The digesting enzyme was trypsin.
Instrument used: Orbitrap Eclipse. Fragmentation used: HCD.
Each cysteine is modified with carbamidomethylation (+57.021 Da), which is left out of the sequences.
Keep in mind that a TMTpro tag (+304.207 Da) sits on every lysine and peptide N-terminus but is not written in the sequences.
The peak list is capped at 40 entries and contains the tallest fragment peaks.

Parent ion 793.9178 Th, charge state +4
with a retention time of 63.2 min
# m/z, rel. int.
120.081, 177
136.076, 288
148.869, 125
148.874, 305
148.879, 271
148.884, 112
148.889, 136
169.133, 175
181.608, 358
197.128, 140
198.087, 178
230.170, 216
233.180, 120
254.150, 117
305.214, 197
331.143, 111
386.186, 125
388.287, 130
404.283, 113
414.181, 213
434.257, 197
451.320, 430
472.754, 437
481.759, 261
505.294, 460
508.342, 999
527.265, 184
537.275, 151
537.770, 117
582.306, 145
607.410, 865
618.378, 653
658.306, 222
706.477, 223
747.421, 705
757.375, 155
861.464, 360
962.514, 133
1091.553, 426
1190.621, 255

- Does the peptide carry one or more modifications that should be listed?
  Modifications to report: none.

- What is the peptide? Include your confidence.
  EALENTEVPVGCLMVYNNEVVGK (99%)

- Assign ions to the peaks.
  508.342 [y2], 607.410 [y3], 747.421 [b4], 618.378 [b3], 505.294 [b2], 451.320 [y1], 1091.553 [b7], 861.464 [b5], 136.076 [imm Y], 1190.621 [b8], 706.477 [y4], 658.306 [internal PVGCLM], 414.181 [internal PVGC], 434.257 [b1], 305.214 [tag ion], 527.265 [internal PVGCL], 169.133 [internal VP-CO], 197.128 [internal VP], 962.514 [b6], 254.150 [internal PVG], 331.143 [internal GCL]